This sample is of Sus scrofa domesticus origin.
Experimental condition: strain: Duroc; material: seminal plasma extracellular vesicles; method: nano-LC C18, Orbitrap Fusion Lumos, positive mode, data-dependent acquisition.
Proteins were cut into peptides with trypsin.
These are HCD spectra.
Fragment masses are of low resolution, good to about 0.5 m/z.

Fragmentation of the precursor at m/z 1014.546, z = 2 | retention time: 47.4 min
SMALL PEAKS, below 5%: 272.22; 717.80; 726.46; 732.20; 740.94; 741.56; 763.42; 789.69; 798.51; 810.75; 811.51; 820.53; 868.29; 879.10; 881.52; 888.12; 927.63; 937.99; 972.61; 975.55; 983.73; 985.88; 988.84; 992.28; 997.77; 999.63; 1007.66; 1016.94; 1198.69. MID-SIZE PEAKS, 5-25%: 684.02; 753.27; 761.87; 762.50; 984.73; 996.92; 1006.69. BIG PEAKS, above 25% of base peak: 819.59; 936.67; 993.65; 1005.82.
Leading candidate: FAGDDAPRAVFPSIVGRPR, 85%
Modifications: none
Calculated monoisotopic mass: 2027.0701 Da
Share of listed intensity explained: 47%
Cleavages seen: 6 of 18
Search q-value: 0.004
Observed mass: 2027.077 Da
Stretches of unproven order: F1-D4, P7-F11, P12-R17
Fragment ions: 272.22 is y2, 726.46 is y13 2+, 761.87 is y14 2+, 819.59 is y15 2+, 879.10 is b17 2+, 881.52 is y8, 927.63 is b18 2+, 1005.82 is precursor-H2O 2+